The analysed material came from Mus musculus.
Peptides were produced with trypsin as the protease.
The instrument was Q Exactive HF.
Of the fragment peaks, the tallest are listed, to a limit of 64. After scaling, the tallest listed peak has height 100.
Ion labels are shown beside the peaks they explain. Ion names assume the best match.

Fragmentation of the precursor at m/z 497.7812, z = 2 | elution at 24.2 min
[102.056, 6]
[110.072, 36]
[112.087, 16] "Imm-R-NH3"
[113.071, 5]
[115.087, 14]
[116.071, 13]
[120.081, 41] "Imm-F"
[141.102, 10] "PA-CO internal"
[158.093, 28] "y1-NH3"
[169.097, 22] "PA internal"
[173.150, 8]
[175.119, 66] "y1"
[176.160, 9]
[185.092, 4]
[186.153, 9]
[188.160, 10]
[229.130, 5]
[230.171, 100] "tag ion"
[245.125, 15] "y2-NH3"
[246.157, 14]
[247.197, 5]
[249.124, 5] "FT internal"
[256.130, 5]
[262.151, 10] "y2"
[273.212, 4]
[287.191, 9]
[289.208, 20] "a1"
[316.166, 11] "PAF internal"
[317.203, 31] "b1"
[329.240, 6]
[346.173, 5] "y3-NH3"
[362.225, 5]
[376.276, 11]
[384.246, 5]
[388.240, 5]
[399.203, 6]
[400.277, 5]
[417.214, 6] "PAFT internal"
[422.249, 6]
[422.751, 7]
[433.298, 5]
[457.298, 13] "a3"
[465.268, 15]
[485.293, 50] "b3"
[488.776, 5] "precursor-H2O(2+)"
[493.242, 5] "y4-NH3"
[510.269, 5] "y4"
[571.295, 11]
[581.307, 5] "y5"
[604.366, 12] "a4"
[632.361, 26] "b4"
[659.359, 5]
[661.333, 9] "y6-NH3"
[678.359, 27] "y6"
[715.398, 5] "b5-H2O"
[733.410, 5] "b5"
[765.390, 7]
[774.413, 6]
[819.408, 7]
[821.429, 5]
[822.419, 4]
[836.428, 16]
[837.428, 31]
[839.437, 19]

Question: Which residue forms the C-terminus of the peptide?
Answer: Arginine, i.e. R.

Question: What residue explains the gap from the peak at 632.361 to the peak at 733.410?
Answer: Peak-to-peak difference 101.049; matches threonine (T), residue mass 101.048.

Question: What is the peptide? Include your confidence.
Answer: [+229.1629]-SPAFTSR
Probability correct: 99%

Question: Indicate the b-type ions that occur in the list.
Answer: b1, b3, b4 and b5.

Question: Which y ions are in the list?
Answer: y1, y2, y4, y5 and y6.

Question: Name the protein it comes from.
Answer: E3 ubiquitin-protein ligase HUWE1 (Huwe1, Q7TMY8), residues 3127 to 3133.

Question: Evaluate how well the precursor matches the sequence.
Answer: Compared with the calculated m/z (497.7796), the error amounts to +3.2 ppm.